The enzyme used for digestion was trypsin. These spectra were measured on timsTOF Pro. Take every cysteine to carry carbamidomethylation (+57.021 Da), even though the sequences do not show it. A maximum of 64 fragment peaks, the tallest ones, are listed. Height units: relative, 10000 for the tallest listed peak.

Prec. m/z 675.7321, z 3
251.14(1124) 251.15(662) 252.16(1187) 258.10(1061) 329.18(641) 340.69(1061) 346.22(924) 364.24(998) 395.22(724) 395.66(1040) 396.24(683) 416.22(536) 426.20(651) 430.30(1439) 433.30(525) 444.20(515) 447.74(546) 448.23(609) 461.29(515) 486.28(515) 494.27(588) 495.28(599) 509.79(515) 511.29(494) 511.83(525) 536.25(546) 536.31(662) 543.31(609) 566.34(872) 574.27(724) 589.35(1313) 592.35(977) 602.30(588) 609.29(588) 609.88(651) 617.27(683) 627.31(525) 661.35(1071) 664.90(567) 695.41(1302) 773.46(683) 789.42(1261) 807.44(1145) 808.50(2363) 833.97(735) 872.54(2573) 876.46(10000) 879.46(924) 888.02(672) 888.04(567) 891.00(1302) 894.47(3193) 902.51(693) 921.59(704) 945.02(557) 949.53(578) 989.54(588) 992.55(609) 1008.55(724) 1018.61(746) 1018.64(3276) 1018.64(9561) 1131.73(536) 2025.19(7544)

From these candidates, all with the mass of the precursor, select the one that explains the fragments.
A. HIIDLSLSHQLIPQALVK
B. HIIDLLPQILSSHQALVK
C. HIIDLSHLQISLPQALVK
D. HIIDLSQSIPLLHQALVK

The answer is D. A count of matched b and y ions gives 6 for A, 7 for B, 6 for C and 16 for D.

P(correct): 0.99
Fragment matches: 430.30 [y_4], 695.41 [y_6], 808.50 [y_7], 921.59 [y_8], 461.29 [y_8^2], 1018.64 [y_9], 1131.73 [y_10], 609.88 [y_11^2], 888.02 [y_16^2], 251.15 [b_2], 364.24 [b_3], 592.35 [b_5], 807.44 [b_7], 894.47 [b_8], 447.74 [b_8^2], 833.97 [b_15^2], 396.24 [y_7-17^2], 664.90 [y_12-18^2], 346.22 [b_3-18], 789.42 [b_7-18], 395.22 [b_7-18^2], 876.46 [b_8-18], 989.54 [b_9-18], 495.28 [b_9-18^2], 2025.19 [precursor], 329.18 [internal LSQ]